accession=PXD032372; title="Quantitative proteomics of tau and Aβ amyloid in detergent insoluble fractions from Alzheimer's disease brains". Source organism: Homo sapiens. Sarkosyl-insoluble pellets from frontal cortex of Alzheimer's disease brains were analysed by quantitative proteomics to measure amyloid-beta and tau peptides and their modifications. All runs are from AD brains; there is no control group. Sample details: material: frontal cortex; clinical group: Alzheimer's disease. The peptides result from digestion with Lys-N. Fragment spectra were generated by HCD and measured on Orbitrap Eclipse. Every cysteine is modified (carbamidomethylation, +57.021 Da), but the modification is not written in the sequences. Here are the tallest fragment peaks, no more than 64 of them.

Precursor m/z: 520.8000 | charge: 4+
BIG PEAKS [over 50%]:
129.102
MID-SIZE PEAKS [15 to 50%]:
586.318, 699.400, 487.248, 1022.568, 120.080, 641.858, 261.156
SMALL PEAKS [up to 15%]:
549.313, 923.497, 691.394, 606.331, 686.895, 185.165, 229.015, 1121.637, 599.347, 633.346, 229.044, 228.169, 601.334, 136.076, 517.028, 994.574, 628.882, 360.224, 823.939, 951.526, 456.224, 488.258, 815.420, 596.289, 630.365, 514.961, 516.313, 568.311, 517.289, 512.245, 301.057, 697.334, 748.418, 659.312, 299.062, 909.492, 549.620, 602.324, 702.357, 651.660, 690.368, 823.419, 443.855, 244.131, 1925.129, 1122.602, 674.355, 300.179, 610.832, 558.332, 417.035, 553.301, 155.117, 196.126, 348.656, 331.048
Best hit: KAESAVIVANPREEIIVKN (90%)
Modifications: none
Chemical formula: C91H158N26O29
Error: +1.0 ppm
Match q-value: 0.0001
Precursor neutral mass: 2079.171 Da
Stretches of unproven order: K1-A5, P11-I16, K18-N19
Fragment assignments: 586.318 is b6, 699.400 is b7, 487.248 is b5, 641.858 is y11^2, 261.156 is y2, 549.313 is y9^2, 691.394 is y12^2, 606.331 is y10^2, 633.346 is y11-NH3^2, 360.224 is y3, 568.311 is b6-H2O, 512.245 is int PREE, 244.131 is b5^2